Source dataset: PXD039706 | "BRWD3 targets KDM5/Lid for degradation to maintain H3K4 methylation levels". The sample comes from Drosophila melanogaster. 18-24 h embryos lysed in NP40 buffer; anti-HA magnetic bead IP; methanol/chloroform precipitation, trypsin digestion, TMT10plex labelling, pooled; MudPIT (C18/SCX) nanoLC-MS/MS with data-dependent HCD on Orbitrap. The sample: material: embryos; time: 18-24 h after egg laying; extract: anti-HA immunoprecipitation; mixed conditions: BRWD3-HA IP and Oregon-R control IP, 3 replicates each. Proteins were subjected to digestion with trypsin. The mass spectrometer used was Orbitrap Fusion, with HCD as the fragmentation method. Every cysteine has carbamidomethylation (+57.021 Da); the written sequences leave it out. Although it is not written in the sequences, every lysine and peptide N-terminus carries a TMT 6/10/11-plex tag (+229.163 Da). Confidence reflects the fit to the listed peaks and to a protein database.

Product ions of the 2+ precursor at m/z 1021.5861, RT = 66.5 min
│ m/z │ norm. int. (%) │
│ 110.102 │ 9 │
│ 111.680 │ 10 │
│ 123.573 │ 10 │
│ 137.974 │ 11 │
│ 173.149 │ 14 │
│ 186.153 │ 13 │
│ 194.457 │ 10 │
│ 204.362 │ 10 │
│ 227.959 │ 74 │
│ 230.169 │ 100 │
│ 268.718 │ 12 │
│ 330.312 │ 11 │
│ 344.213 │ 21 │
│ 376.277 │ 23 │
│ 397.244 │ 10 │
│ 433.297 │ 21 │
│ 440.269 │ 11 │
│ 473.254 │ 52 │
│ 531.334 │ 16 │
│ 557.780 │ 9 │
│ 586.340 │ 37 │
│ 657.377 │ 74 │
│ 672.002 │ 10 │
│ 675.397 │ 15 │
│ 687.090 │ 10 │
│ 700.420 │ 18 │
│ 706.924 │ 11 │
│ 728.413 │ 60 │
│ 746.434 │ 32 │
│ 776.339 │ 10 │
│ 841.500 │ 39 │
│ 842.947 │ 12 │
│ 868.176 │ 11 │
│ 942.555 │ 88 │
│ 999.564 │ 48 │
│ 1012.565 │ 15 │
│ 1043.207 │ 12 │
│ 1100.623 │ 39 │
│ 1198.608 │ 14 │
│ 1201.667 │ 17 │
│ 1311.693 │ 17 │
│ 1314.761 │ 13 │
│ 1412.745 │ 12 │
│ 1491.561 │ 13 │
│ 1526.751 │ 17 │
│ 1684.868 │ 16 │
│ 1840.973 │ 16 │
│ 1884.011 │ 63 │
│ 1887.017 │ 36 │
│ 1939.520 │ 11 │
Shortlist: {"NELAALTGTPVAGGQGK": "99%"}
Chemical formula: C83[13C]8H154N22[15N]2O28
Error: +0.1 ppm
Intensity explained: 58%
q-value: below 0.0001
Protein: Methionine--tRNA ligase, cytoplasmic (MetRS, A1ZBE9)
Residues: 1001-1017
Residues whose order the peaks leave open: P10-V11, G13-Q15
Labelled peaks:
m/z 230.169: cleaved tag
m/z 344.213: b(1)
m/z 376.277: y(1)
m/z 433.297: y(2)
m/z 473.254: b(2)
m/z 586.340: b(3)
m/z 657.377: b(4)
m/z 675.397: y(5)
m/z 700.420: a(5)
m/z 728.413: b(5)
m/z 746.434: y(6)
m/z 841.500: b(6)
m/z 942.555: b(7)
m/z 999.564: b(8)
m/z 1012.565: precursor-18^2+
m/z 1100.623: b(9)
m/z 1201.667: y(11)
m/z 1314.761: y(12)